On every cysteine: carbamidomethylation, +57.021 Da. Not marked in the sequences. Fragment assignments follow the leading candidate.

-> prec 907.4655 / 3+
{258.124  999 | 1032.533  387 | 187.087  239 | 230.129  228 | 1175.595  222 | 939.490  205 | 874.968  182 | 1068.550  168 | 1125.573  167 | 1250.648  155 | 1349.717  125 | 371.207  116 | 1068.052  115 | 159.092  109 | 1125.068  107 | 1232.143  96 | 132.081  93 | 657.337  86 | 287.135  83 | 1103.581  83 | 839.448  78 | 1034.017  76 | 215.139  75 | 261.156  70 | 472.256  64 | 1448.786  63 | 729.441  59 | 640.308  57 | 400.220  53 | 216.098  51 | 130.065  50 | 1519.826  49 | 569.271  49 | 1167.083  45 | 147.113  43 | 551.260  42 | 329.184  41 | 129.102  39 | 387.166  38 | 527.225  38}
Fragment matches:
129.102  y1-H2O
147.113  y1
159.092  W immonium
215.139  internal IT
216.098  internal TN
230.129  a2
258.124  b2
261.156  y2
287.135  internal TNA
329.184  internal ITN
371.207  b3
387.166  internal AWE
400.220  internal ITNA
472.256  b4
569.271  b5-NH3
640.308  b6-NH3
657.337  b6
729.441  y6
839.448  y16²⁺
874.968  y17²⁺
939.490  y18²⁺
1068.052  y20²⁺
1068.550  y20²⁺ 13C
1103.581  y10
1125.068  y21²⁺
1125.573  y21²⁺ 13C
1167.083  y22-NH3²⁺
1175.595  y22²⁺
1232.143  y23²⁺
1250.648  y11
1349.717  y12
1448.786  y13
1519.826  y14
Call: AWITNAWEASAAVVFASTDRALQNK
P(correct): 99%
Close rivals: nothing close
Modifications: none
Mass error: +1.0 ppm
Bonds covered: 16 of 24
Protein: Short-chain specific acyl-CoA dehydrogenase, mitochondrial (ACADS, P16219)
Organism: Homo sapiens
Residues whose order the peaks leave open: A1-W2, S10-A11, A16-D19, R20-Q23

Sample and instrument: Sample from Homo sapiens. Experimental condition: method: Q Exactive, LC-MS/MS. The proteins were cleaved with trypsin. Fragmentation by HCD.